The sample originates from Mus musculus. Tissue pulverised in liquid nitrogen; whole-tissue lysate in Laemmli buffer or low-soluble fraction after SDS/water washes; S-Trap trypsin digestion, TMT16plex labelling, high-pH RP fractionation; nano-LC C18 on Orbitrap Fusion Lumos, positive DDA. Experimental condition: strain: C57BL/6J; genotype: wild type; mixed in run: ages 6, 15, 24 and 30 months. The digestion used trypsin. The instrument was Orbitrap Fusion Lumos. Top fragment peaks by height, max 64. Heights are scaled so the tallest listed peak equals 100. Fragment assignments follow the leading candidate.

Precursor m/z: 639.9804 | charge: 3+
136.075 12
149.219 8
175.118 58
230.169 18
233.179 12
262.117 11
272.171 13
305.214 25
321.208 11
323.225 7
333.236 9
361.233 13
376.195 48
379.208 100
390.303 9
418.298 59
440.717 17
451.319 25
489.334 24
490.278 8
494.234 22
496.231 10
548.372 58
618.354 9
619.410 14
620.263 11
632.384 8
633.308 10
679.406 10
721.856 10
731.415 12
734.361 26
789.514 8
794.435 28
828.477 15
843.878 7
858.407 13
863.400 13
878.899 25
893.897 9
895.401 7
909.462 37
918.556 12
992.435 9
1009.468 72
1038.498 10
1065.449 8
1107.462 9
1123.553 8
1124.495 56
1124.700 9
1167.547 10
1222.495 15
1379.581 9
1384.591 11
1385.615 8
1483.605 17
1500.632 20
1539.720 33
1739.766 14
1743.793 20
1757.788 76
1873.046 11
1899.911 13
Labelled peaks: 175.118 (y1), 262.117 (int AW(+3.99)), 305.214 (whole tag), 376.195 (y6²⁺), 379.208 (y3), 390.303 (a1), 418.298 (b1), 440.717 (y7²⁺), 489.334 (b2), 494.234 (y4), 496.231 (y8-H2O²⁺), 620.263 (y10²⁺), 633.308 (y5-NH3), 679.406 (b3), 734.361 (y6-NH3), 794.435 (b4), 863.400 (y7-NH3), 909.462 (b5), 992.435 (y8-NH3), 1009.468 (y8), 1038.498 (b6), 1107.462 (y9-NH3), 1124.495 (y9), 1167.547 (b7), 1222.495 (y10-NH3), 1483.605 (y12-NH3), 1500.632 (y12), 1539.720 (b10)
Assignment: (+304.21)-IAW(+3.99)DDEETRDGFR - good, 90%
Modified residues: a TMTpro tag on the N-terminus and oxidation to kynurenine on W3
Monoisotopic mass: 1916.9189 Da
Precursor mass error: +0.2 ppm
Intensity explained: 59%
Bonds covered: 10 of 12
From protein: Propionyl-CoA carboxylase alpha chain, mitochondrial (Pcca, Q91ZA3)
Protein's organism: Mus musculus
Stretches of unproven order: T8-R9, G11-F12